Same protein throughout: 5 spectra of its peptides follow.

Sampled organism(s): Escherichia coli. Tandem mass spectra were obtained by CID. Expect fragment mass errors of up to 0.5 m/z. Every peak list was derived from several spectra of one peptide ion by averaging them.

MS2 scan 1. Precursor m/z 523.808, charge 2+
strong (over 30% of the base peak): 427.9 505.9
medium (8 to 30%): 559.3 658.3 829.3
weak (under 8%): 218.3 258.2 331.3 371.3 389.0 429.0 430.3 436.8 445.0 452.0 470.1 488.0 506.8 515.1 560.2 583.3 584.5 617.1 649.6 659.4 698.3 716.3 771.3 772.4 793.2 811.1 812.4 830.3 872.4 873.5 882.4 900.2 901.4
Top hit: SSTLVEVLAK (almost certain, 99%)
What each peak is:
| m/z | ion |
|---|---|
| 430.3 | y4 |
| 559.3 | y5 |
| 658.3 | y6 |
| 771.3 | y7 |
| 436.8 | y8++ |
| 389.0 | b4 |
| 488.0 | b5 |
| 829.3 | b8 |
| 900.2 | b9 |
| 427.9 | y8-H2O++ |
| 560.2 | y5 M+1 |
| 659.4 | y6 M+1 |
| 772.4 | y7 M+1 |
| 830.3 | b8 M+1 |

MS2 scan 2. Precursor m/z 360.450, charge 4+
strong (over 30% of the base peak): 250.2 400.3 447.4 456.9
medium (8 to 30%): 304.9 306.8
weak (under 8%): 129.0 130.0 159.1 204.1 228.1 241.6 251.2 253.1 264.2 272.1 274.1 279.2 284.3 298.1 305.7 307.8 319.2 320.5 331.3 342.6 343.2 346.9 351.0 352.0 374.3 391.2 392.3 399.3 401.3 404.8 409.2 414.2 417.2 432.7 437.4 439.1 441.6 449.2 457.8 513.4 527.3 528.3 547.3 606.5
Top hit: VKWILDHVEGSR (almost certain, 99%)
What each peak is:
| m/z | ion |
|---|---|
| 319.2 | y3 |
| 547.3 | y5 |
| 400.3 | y7++ |
| 456.9 | y8++ |
| 304.9 | y8+++ |
| 606.5 | y10++ |
| 527.3 | b4 |
| 528.3 | b4 M+1 |

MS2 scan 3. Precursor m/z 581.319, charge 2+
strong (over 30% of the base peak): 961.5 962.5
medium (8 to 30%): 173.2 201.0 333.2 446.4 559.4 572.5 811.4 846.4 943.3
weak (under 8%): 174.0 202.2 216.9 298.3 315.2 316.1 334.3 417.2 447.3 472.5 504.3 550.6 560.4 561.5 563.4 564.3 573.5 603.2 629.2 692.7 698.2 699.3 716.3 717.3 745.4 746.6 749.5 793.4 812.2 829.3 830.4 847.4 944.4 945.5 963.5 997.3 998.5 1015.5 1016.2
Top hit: TVDTWLIWK (almost certain, 99%)
What each peak is:
| m/z | ion |
|---|---|
| 333.2 | y2 |
| 446.4 | y3 |
| 559.4 | y4 |
| 745.4 | y5 |
| 846.4 | y6 |
| 961.5 | y7 |
| 201.0 | b2 |
| 417.2 | b4 |
| 603.2 | b5 |
| 716.3 | b6 |
| 1015.5 | b8 |
| 811.4 | b7-H2O |
| 173.2 | a2 |
| 572.5 | precursor-H2O++ |
| 447.3 | y3 M+1 |
| 717.3 | b6 M+1 |
| 746.6 | y5 M+1 |
| 847.4 | y6 M+1 |
| 962.5 | y7 M+1 |

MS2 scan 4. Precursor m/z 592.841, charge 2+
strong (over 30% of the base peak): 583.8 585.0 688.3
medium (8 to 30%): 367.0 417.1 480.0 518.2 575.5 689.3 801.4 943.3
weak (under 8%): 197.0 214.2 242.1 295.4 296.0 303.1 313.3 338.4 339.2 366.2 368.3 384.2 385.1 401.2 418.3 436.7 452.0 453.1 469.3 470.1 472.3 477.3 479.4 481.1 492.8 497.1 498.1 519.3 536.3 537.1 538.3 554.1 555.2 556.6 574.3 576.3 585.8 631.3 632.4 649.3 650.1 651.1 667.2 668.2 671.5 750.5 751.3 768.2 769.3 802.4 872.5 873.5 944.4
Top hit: QIAAIGITNQR (almost certain, 99%)
What each peak is:
| m/z | ion |
|---|---|
| 417.1 | y3 |
| 518.2 | y4 |
| 631.3 | y5 |
| 688.3 | y6 |
| 801.4 | y7 |
| 872.5 | y8 |
| 943.3 | y9 |
| 384.2 | b4 |
| 497.1 | b5 |
| 667.2 | b7 |
| 296.0 | b3-NH3 |
| 366.2 | b4-H2O |
| 367.0 | b4-NH3 |
| 649.3 | b7-H2O |
| 583.8 | precursor-H2O++ |
| 418.3 | y3 M+1 |
| 519.3 | y4 M+1 |
| 632.4 | y5 M+1 |
| 689.3 | y6 M+1 |
| 802.4 | y7 M+1 |
| 873.5 | y8 M+1 |
| 944.4 | y9 M+1 |

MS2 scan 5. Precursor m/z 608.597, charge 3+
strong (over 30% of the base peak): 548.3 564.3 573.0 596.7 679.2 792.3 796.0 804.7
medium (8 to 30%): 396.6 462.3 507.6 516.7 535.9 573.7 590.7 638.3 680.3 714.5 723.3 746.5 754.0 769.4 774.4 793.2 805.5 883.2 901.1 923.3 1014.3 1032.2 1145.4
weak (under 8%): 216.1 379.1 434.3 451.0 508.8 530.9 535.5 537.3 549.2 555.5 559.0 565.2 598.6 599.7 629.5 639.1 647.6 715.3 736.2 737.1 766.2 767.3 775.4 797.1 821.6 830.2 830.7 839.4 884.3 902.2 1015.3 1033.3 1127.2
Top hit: NTYGTGC[Carbamidomethyl]FMLMNTGEK (almost certain, 98%)
What each peak is:
| m/z | ion |
|---|---|
| 434.3 | y4 |
| 548.3 | y5 |
| 679.2 | y6 |
| 792.3 | y7 |
| 396.6 | y7++ |
| 923.3 | y8 |
| 462.3 | y8++ |
| 535.9 | y9++ |
| 723.3 | y13++ |
| 804.7 | y14++ |
| 216.1 | b2 |
| 379.1 | b3 |
| 537.3 | b5 |
| 754.0 | b7 |
| 901.1 | b8 |
| 451.0 | b8++ |
| 1032.2 | b9 |
| 516.7 | b9++ |
| 1145.4 | b10 |
| 573.0 | b10++ |
| 746.5 | b13++ |
| 839.4 | b15++ |
| 796.0 | y14-H2O++ |
| 736.2 | b7-H2O |
| 883.2 | b8-H2O |
| 1014.3 | b9-H2O |
| 507.6 | b9-H2O++ |
| 564.3 | b10-H2O++ |
| 830.2 | b15-H2O++ |
| 774.4 | y7-H2O or b14++ |
| 549.2 | y5 M+1 |
| 680.3 | y6 M+1 |
| 793.2 | y7 M+1 |
| 884.3 | b8-H2O M+1 |
| 902.2 | b8 M+1 |
| 1033.3 | b9 M+1 |

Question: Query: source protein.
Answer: Glycerol kinase (glpK, P0A6F3).

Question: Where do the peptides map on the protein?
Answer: SSTLVEVLAK (58-67), QIAAIGITNQR (74-84), VKWILDHVEGSR (142-153), TVDTWLIWK (165-173), NTYGTGCFMLMNTGEK (264-279).

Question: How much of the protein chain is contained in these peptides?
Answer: The peptides cover 58 of the 502 residues, i.e. 12%.